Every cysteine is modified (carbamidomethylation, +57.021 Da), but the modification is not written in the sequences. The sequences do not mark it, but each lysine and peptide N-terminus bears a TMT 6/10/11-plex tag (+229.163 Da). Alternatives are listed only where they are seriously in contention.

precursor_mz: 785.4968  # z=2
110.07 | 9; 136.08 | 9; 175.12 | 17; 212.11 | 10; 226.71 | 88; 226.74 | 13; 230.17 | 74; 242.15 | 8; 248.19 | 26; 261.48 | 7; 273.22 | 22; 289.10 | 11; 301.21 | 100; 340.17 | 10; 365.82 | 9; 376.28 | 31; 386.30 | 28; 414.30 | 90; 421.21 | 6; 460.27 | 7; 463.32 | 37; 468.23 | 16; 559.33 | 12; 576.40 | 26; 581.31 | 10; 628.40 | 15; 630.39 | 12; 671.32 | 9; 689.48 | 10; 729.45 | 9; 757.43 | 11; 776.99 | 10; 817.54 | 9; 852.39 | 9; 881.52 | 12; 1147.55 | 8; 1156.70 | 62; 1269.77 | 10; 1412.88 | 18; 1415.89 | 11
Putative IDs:
- AIPNQQILSK | very high, 99%
Elemental formula: C65[13C]8H126N16[15N]2O19; Matched intensity: 65%; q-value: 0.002; Observed mass: 1568.979 Da
Fragment ions:
301.21,b_1
414.30,b_2
230.17,tag ion
1156.70,y_8
463.32,y_2
376.28,y_1
386.30,a_2
576.40,y_3
273.22,a_1
468.23,int PNQQ
881.52,b_6
1269.77,y_9
212.11,int PN
689.48,y_4
581.31,int PNQQI
340.17,int PNQ
776.99,p-NH3^2+
817.54,y_5
242.15,int QI

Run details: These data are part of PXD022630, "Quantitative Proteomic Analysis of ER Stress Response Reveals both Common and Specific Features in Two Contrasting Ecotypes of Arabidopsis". Species sampled: Arabidopsis thaliana. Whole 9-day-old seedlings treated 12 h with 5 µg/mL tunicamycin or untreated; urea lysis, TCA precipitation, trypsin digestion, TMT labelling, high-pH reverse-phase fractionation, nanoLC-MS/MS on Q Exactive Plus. Sample conditions: material: whole seedlings. Peptides were produced with trypsin as the protease. Fragmentation | HCD.